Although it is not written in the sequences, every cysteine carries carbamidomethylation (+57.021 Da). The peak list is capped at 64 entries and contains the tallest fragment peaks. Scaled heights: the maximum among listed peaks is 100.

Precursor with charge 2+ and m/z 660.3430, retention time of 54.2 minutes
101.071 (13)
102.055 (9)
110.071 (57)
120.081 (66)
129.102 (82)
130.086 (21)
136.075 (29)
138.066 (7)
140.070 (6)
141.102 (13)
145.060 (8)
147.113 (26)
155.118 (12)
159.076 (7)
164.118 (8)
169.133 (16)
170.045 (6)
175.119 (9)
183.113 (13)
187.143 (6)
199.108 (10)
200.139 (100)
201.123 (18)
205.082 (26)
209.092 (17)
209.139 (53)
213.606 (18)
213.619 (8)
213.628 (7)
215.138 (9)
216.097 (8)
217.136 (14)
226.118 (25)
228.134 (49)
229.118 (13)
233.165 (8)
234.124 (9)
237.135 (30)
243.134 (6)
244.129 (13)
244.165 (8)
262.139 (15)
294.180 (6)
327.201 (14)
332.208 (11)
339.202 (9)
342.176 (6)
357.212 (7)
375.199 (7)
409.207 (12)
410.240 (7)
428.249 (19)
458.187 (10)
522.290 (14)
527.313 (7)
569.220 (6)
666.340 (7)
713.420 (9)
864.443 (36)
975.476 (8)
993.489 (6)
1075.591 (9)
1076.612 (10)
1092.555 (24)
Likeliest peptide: NIVEPTSGDLFK
Estimated probability: 99%
Close rivals: none
Modifications: none; Chemical formula: C59H94N14O20; Backbone bonds with an ion: 7 of 11; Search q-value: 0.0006; From protein: Proliferation marker protein Ki-67 (Mki67, E9PVX6); Location: 187-198; Organism: Mus musculus; Residues the ladder does not order: N1-I2, P5-T6, S7-G8, D9-L10
Ions assigned: 102.055 E immonium, 120.081 F immonium, 129.102 y1-H2O, 130.086 y1-NH3, 147.113 y1, 200.139 a2, 228.134 b2, 294.180 y2, 327.201 b3, 458.187 internal PTSGD, 522.290 y4, 666.340 y6, 864.443 y8, 975.476 y9-H2O, 993.489 y9, 1092.555 y10

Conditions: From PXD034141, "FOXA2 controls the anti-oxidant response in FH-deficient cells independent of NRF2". Organism of origin: Mus musculus. enzyme=trypsin. Spectra from Q Exactive HF, fragmentation method HCD.